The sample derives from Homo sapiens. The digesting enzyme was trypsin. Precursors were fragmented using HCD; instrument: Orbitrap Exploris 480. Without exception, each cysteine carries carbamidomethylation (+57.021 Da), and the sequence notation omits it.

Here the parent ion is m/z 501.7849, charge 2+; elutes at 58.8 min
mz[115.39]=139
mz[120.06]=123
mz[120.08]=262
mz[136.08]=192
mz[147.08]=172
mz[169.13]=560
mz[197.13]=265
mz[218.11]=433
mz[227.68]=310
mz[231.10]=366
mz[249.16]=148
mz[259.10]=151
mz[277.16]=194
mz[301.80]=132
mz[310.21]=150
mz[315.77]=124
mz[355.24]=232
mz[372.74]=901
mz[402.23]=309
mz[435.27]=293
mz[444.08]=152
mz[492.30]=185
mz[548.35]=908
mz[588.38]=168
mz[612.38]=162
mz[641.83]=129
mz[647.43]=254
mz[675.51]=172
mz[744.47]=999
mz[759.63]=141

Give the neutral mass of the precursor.
The value is 1001.555 Da, the product of (m/z − 1.00728) and 2.

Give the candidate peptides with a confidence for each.
EEPVLFLR 98%

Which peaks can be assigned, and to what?
435.27 -> y3; 548.35 -> y4; 647.43 -> y5; 744.47 -> y6; 372.74 -> y6++; 259.10 -> b2; 231.10 -> a2; 169.13 -> PV-CO internal; 197.13 -> PV internal; 310.21 -> PVL internal; 120.08 -> imm. F

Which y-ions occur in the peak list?
y3, y4, y5 and y6.